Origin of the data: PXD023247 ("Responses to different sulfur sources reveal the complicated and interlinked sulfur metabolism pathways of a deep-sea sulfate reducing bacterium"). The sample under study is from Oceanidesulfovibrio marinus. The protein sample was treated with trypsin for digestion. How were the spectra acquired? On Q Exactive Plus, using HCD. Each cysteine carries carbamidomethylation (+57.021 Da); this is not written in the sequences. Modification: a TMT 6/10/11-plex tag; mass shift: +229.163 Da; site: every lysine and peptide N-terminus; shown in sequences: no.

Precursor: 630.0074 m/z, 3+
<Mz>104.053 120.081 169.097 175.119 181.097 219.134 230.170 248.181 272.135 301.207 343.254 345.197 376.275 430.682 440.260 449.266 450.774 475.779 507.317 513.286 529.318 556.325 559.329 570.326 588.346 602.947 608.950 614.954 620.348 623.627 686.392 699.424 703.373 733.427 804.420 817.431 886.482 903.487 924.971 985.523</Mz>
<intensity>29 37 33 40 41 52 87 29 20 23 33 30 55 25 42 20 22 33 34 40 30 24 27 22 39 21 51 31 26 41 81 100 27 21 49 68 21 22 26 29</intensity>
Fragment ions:
175.119: y(1)+ +R
588.346: y(6)+
703.373: y(7)+ +D
804.420: y(8)+ +T
903.487: y(9)+ +V
343.254: b(1)+ +L
686.392: b(4)+ +VED
817.431: b(5)+ +M
985.523: b(7)+ +PA
104.053: immonium M
230.170: cleaved tag
Peptide candidates: {"LVEDMPAVTDTGVVGR": "very high, 99%"}
PTMs: only the fixed ones
Monoisotopic mass: 1886.9975 Da
Source protein: Cell shape-determining protein MreC (mreC, A0ABX6NH33)
Location: 145-160
Species: Oceanidesulfovibrio marinus
Measured neutral mass: 1887.000 Da
Stretches of unproven order: V2-D4, P6-A7, T11-G15